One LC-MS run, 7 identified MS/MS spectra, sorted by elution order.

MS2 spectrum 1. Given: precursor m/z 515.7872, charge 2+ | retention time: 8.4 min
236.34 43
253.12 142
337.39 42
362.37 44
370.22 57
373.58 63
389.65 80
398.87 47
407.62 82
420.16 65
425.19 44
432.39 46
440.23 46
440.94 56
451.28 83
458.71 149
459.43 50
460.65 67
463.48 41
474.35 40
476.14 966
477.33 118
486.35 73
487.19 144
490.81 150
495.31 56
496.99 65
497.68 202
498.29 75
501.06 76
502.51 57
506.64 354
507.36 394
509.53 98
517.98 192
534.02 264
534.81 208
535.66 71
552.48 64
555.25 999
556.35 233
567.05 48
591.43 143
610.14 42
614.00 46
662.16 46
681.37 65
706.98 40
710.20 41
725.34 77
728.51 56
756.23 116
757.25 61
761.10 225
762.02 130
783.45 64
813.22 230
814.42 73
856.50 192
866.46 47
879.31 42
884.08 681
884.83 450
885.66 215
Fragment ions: y5 476.14, y7 662.16, y8 761.10, b4 440.23, b5 555.25, b7 756.23, b8 813.22, b9 884.08, b2-NH3 253.12, b9-H2O 866.46, precursor-H2O 2+ 506.64, y5 isotope 477.33, b5 isotope 556.35, b7 isotope 757.25, y8 isotope 762.02, b8 isotope 814.42
Matches:
1) LRVADNSGAK (0.99)
Modified residues: none; Molecular formula: C42H75N15O15; Protein: Large ribosomal subunit protein uL14 (rplN, A0A2T5IP84); Taxon: Trichococcus patagoniensis; Order not fixed by the main ion series: L1-R2, N6-S7

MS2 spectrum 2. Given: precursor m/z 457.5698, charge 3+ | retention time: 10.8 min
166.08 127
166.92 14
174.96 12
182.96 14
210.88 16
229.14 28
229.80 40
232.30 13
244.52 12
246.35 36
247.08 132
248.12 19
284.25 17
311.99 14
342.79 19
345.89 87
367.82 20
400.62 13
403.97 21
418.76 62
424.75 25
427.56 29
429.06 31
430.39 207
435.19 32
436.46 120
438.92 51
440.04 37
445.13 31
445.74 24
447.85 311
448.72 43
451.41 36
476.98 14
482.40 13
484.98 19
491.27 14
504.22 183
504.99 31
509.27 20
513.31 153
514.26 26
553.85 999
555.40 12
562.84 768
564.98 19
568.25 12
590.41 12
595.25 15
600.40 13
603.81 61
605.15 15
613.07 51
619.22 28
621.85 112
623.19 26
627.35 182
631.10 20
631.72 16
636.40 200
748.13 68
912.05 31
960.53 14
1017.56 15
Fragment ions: y4 509.27, y5 623.19, y8 2+ 513.31, y9 2+ 562.84, y10 2+ 636.40, b2 247.08, b3 345.89, b5 619.22, b6 748.13, y7-H2O 2+ 447.85, y8-H2O 2+ 504.22, y9-H2O 2+ 553.85, y10-H2O 2+ 627.35, b10-H2O 2+ 603.81
Matches:
1) VM[+15.9949]VIC[+57.0215]ENPKHK (0.99)
Modified residues: oxidation on M2 and carbamidomethylation on C5; Molecular formula: C58H99N17O17S2; Protein: Large ribosomal subunit protein bL36 (rpmJ, A0A2T5IP80); Taxon: Trichococcus patagoniensis; Order not fixed by the main ion series: I4-C5, P8-K11

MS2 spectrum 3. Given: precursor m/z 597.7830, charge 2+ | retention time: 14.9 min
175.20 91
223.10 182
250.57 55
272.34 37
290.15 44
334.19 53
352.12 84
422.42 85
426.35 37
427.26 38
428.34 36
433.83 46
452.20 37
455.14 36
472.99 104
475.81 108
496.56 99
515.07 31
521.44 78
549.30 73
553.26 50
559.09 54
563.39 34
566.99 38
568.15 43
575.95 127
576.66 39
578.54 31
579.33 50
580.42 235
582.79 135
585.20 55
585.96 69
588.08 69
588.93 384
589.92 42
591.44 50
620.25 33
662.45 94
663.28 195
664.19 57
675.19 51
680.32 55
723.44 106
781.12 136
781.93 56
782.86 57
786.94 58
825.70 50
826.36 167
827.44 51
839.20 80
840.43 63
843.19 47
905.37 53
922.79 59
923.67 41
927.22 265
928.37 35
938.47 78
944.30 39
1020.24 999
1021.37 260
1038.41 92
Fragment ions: y1 175.20, y2 290.15, y5 680.32, y6 2+ 422.42, y7 944.30, y7 2+ 472.99, b3 352.12, b4 515.07, b7 905.37, b8 1020.24, y5-H2O 662.45, y5-NH3 663.28, y6-NH3 826.36, b3-H2O 334.19, b5-H2O 568.15, a2 223.10, precursor-H2O 2+ 588.93, y5-NH3 isotope 664.19, y6-NH3 isotope 827.44, b8 isotope 1021.37
Matches:
1) SYTYAYRDR (0.99)
Modified residues: none; Molecular formula: C53H75N15O17; Protein: Large ribosomal subunit protein bL20 (rplT, A0A2T5IQY7); Taxon: Trichococcus patagoniensis; Order not fixed by the main ion series: S1-Y2, A5-R7

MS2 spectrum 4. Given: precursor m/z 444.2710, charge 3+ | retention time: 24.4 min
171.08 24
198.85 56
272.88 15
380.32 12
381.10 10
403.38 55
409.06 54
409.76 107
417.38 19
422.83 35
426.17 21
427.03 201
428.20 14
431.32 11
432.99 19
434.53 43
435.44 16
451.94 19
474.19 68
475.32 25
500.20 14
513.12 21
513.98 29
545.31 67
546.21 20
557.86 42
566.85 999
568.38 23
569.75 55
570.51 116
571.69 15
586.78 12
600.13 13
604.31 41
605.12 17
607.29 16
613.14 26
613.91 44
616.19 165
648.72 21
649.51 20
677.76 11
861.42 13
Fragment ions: y5 604.31, y11 2+ 566.85, y12 2+ 616.19, y11-H2O 2+ 557.86, a2 171.08, y5 isotope 605.12
Matches:
1) VVGTIIGSEISKK (0.90)
Modified residues: none; Molecular formula: C59H107N15O19; Protein: Glutamate synthase (NADH) large subunit (C8U37_10539, A0A2T5IMV9); Taxon: Trichococcus patagoniensis; Order not fixed by the main ion series: G3-S8, E9-K13

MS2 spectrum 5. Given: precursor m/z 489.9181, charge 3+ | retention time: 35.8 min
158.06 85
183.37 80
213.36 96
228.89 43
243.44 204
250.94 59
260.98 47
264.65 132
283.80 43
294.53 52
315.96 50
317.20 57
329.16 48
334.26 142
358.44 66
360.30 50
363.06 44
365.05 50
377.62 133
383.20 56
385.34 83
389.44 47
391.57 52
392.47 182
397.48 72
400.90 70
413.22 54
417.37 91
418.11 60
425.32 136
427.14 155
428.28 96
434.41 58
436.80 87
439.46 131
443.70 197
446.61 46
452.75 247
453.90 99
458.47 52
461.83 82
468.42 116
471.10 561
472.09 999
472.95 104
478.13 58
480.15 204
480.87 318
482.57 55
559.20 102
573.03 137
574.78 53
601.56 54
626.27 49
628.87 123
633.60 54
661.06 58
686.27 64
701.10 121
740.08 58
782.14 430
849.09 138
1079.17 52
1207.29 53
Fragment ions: y2 260.98, y6 782.14, y6 2+ 391.57, b6 573.03, b7 686.27, b8 849.09, b8 2+ 425.32, b10 1079.17, b11 1207.29, b12 2+ 661.06, y4-NH3 471.10
Matches:
1) VVGDMALYMVQNK (0.90)
Modified residues: none; Molecular formula: C64H106N16O19S2; Protein: Pyruvate carboxylase (C8U37_10548, A0A2T5IMW3); Taxon: Trichococcus patagoniensis; Order not fixed by the main ion series: V1-A6, M9-V10

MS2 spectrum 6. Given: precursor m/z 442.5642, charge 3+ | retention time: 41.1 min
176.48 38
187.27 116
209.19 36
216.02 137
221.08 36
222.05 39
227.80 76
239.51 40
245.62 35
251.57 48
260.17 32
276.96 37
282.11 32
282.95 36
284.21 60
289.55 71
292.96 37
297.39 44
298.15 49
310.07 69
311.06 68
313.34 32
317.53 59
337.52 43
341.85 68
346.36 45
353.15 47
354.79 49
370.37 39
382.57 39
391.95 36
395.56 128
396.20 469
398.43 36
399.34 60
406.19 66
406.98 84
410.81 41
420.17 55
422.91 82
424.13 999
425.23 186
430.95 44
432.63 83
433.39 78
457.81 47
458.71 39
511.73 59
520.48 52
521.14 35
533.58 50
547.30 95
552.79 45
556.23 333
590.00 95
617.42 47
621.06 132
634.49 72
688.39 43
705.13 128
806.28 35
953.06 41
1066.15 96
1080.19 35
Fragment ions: y3 2+ 187.27, y6 705.13, y6 2+ 353.15, y10 2+ 556.23, b6 621.06, b8 806.28, b9 953.06, b10 1066.15, b10 2+ 533.58, b11 2+ 590.00, y10-H2O 2+ 547.30
Matches:
1) DVADGYANFLIK (0.99)
Modified residues: none; Molecular formula: C61H92N14O19; Protein: Large ribosomal subunit protein bL9 (rplI, A0A2T5III4); Taxon: Trichococcus patagoniensis; Order not fixed by the main ion series: D1-V2, A3-Y6, A7-N8

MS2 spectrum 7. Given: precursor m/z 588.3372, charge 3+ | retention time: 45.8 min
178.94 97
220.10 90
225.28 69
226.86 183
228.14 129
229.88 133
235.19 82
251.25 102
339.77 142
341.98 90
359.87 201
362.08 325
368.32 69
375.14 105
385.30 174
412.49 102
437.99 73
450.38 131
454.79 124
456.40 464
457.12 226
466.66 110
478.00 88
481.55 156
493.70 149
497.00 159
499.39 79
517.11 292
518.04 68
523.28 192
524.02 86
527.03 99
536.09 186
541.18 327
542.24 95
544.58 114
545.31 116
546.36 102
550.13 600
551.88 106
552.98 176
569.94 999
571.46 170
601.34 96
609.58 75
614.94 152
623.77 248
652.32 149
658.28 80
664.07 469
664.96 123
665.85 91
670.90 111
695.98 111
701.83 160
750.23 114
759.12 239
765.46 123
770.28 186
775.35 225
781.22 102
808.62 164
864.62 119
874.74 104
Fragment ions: y5 517.11, y6 664.07, y9 2+ 497.00, b5 569.94, b7 770.28, b8 2+ 450.38, b9 2+ 493.70, b10 2+ 550.13, b11 2+ 623.77, b13 2+ 701.83, b10-H2O 2+ 541.18, b12 2+ or y12-H2O 2+ 652.32, b14 2+ or y7-H2O 759.12, y5 isotope 518.04, y6 isotope 664.96
Matches:
1) TLVKQSIESLFGVDVK (0.99)
Modified residues: none; Molecular formula: C80H135N19O25; Protein: Large ribosomal subunit protein uL23 (rplW, A0A2T5IPA0); Taxon: Trichococcus patagoniensis; Order not fixed by the main ion series: T1-Q5, S6-I7, G12-V13, D14-K16

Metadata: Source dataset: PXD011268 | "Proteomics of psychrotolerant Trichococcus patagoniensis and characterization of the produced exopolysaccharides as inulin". Material from Trichococcus patagoniensis was analysed. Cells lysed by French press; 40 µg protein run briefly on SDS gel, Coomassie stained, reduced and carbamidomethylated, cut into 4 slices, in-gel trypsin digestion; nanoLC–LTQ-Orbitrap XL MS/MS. Sample details: strain: DSM 18806T; material: cells; treatment: growth at 30 °C; extract: French press lysate, in-gel tryptic digest; fraction: gel slice d. Proteins were proteolysed with trypsin. Fragmentation was done with CID. Fragment masses are of low resolution, good to about 0.5 m/z.